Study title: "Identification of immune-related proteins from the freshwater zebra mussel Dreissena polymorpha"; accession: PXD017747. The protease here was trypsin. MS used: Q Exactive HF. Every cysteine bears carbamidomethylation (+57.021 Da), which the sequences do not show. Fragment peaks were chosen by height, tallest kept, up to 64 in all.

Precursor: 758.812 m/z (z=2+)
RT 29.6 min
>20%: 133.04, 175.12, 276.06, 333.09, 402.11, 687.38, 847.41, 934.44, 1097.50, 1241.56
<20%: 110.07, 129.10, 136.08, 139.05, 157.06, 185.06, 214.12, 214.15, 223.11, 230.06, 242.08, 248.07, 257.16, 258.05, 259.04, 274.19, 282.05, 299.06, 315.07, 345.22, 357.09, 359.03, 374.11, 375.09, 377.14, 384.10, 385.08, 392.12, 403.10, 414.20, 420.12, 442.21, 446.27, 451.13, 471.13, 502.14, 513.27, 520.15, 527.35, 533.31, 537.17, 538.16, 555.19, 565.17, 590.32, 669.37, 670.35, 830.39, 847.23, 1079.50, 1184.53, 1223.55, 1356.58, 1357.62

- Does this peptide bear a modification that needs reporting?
  None to report.

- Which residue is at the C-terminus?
  It is arginine (R).

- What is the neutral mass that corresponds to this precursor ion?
  (m/z − 1.00728) × 2 = 1515.609 Da.

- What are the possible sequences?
  CDGSYSCPGSTAVR (confidence 99%)

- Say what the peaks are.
  133.04  a1
136.08  Imm-Y
175.12  y1
248.07  a2
257.16  y2-NH3
258.05  b2-H2O
274.19  y2
276.06  b2
315.07  b3-H2O
333.09  b3
345.22  y3
392.12  a4
402.11  b4-H2O
420.12  b4
446.27  y4
513.27  PGSTAV internal
533.31  y5
565.17  b5-H2O
590.32  y6
669.37  y7-H2O
670.35  y7-NH3
687.38  y7
847.41  y8
934.44  y9
1079.50  y10-H2O
1097.50  y10
1184.53  y11
1223.55  y12-H2O
1241.56  y12
1356.58  y13

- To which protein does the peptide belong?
  Uncharacterized protein (DPMN_031324, A0A9D4RH80), residues 2808 to 2821.

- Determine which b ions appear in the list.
  b2, b3 and b4.

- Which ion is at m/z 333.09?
  The annotation at m/z 333.09 is b3, which stands for the first 3 residues (CDG), charge 1+.

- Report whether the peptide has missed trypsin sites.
  None were missed.